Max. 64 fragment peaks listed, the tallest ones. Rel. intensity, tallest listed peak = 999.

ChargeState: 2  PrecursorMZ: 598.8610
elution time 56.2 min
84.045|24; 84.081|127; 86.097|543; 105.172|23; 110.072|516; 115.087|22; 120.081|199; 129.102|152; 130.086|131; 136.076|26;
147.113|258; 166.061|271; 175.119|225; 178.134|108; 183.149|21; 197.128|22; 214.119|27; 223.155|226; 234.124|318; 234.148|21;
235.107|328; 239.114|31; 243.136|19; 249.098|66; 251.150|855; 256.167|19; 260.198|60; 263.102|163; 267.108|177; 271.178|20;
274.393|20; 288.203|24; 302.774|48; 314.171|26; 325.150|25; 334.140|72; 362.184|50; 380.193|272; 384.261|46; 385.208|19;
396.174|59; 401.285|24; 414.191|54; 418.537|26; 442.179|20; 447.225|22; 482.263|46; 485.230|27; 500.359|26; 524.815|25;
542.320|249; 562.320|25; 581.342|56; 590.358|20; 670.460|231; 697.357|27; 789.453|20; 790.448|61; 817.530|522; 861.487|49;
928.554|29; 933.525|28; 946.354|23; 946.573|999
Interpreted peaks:
- 84.045: immonium E-H2O
- 86.097: immonium L/I
- 110.072: immonium H
- 120.081: immonium F
- 175.119: y1+
- 223.155: a2+
- 239.114: int HE-CO
- 249.098: int HE-H2O
- 251.150: b2+
- 267.108: int HE
- 271.178: y2-NH3+
- 288.203: y2+
- 362.184: b3-H2O+
- 380.193: b3+
- 384.261: y3-NH3+
- 401.285: y3+
- 447.225: int EFAV
- 500.359: y4+
- 542.320: y9++
- 670.460: y6+
- 817.530: y7+
- 928.554: y8-H2O+
- 946.573: y8+
Leading candidate: LHEFAVVLLR
Probability: 99%
Elemental formula: C57H93N15O13 | Theoretical neutral mass: 1195.7077 Da | Intensity explained: 65% | Backbone bonds with an ion: 8 of 9 | Residues the ladder does not order: A5-V6

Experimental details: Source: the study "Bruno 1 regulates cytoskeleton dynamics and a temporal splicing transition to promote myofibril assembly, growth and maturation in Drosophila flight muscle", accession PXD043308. The sample derives from Drosophila melanogaster. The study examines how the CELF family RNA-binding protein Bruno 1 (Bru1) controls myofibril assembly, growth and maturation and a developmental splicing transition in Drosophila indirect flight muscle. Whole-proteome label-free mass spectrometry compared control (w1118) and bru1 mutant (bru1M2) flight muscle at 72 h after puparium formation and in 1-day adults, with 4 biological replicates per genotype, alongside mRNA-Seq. Sample conditions: material: flight muscle. Proteins were cut into peptides with trypsin. Instrument: Q Exactive HF; fragmentation: HCD.